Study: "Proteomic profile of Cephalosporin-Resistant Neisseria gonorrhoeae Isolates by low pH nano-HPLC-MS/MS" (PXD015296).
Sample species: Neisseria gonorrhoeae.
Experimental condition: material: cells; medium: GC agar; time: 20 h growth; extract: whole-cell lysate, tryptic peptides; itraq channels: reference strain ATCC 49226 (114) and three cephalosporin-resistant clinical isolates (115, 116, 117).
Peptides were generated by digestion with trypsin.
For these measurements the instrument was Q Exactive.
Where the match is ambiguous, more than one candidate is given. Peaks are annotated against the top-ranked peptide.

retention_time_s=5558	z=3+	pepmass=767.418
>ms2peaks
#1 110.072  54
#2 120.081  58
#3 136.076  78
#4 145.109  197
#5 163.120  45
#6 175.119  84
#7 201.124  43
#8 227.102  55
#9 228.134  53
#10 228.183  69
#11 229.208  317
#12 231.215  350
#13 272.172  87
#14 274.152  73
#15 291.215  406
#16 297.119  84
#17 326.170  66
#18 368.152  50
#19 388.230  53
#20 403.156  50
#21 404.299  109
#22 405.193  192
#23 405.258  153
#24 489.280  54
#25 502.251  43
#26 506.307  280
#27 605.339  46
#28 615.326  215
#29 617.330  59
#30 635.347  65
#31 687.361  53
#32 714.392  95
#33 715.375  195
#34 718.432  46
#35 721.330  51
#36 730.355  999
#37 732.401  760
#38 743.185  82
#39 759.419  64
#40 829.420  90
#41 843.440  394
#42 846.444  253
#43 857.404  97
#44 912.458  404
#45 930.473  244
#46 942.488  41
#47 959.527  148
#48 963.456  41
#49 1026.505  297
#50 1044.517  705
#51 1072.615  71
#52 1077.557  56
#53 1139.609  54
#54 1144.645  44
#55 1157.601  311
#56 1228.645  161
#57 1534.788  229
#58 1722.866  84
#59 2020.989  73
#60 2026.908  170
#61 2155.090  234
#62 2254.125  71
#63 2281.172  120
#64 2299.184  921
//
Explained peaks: 145.11 -> intact tag, 201.12 -> int(IS), 227.10 -> int(PE), 228.13 -> int(NI), 274.15 -> b1, 291.22 -> y1, 326.17 -> int(PLD), 388.23 -> y2-NH3, 405.19 -> b2, 405.26 -> y2, 489.28 -> y3-NH3, 506.31 -> y3, 615.33 -> b4, 635.35 -> y4, 714.39 -> y5-H2O, 715.38 -> y5-NH3, 730.36 -> b5, 732.40 -> y5, 829.42 -> y6-NH3, 843.44 -> b6, 846.44 -> y6, 912.46 -> b7-H2O, 930.47 -> b7, 959.53 -> y7, 1026.51 -> b8-H2O, 1044.52 -> b8, 1072.62 -> y8, 1157.60 -> b9, 1228.65 -> b10
Sequence: (itraq4)-EMPLDISNIAILNPETNK(itraq4) [0.99]
Share of listed intensity explained: 63%
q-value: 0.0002
Source protein: Large ribosomal subunit protein uL24 (rplX, Q5F5T8)
Species: Neisseria gonorrhoeae
Order not fixed by the main ion series: P3-L4